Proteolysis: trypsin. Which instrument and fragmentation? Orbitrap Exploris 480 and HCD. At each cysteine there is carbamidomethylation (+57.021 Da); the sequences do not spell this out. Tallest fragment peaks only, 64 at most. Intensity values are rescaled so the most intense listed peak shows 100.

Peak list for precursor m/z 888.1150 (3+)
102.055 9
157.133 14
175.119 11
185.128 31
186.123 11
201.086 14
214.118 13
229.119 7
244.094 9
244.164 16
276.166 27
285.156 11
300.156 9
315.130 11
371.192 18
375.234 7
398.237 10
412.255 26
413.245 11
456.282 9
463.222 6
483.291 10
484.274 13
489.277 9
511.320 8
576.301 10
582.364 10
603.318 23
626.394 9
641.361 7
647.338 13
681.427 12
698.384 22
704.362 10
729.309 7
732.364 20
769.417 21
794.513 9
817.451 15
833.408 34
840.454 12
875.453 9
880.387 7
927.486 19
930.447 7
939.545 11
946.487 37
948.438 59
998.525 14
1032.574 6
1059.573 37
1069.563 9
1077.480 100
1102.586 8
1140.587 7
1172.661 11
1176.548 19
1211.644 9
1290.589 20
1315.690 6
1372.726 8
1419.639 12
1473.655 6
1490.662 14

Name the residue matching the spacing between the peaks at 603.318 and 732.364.
A difference of 129.046 is observed; it matches glutamate (E), residue mass 129.043.

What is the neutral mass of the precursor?
2661.323 Da, from (m/z − 1.00728) × 3.

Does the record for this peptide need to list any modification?
The answer is no.

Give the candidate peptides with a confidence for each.
LAADLYGLEIIAENVEDTENNVTR (confidence 99%)

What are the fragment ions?
175.119 = y1; 276.166 = y2; 375.234 = y3; 489.277 = y4; 603.318 = y5; 732.364 = y6; 833.408 = y7; 948.438 = y8; 1077.480 = y9; 1176.548 = y10; 1290.589 = y11; 1419.639 = y12; 1490.662 = y13; 185.128 = b2; 371.192 = b4; 484.274 = b5; 647.338 = b6; 704.362 = b7; 817.451 = b8; 946.487 = b9; 1059.573 = b10; 1172.661 = b11; 1372.726 = b13; 1473.655 = y13-NH3; 157.133 = a2; 456.282 = a5; 186.123 = internal NV-CO; 201.086 = internal AE; 214.118 = internal NV; 229.119 = internal DL; 244.094 = internal EN; 300.156 = internal ADL; 315.130 = internal AEN; 463.222 = internal ADLY; 102.055 = Imm-E

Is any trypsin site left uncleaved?
There are none.

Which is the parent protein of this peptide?
prephenate dehydratase (RL0139, Q1MN24, Rhizobium johnstonii), residues 153 to 176; it is shared, with other genes numbering 7.

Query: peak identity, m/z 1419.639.
The m/z 1419.639 peak is y12, meaning the last 12 residues (ENVEDTENNVTR), charge 1+.